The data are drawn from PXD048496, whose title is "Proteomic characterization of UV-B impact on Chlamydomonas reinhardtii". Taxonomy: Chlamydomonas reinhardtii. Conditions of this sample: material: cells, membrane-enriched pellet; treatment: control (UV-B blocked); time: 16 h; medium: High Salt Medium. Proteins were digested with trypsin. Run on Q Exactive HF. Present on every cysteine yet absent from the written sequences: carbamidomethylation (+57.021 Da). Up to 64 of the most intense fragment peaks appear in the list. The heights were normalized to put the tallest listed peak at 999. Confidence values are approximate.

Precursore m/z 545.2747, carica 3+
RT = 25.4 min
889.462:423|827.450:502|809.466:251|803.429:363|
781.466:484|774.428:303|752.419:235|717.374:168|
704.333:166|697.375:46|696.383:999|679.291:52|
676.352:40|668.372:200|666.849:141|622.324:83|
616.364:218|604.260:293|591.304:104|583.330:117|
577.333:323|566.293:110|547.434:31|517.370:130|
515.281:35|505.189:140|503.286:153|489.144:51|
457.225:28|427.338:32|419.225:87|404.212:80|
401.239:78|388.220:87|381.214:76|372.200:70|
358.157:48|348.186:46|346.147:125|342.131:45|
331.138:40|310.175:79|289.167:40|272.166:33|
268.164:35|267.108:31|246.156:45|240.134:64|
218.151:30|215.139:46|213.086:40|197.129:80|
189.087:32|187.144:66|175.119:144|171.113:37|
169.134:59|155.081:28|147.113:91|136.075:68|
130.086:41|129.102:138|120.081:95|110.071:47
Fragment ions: 147.113: y1; 310.175: y2; 381.214: y3; 577.333: y5; 289.167: y5 2+; 803.429: y7; 197.129: b2; 604.260: b5; 129.102: y1-H2O; 130.086: y1-NH3; 169.134: a2; 136.075: immonium Y
Candidate: VPDEYVQPEPVAYK (prob. 99%)
Modifications: none
Chemical formula: C76H112N16O24
Calculated mass: 1632.8035 Da
Mass error: -0.8 ppm
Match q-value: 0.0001
Protein: Eukaryotic translation initiation factor 3 subunit B (CHLRE_03g190100v5, A8IRV6)
Residues: 161-174
Observed mass: 1632.802 Da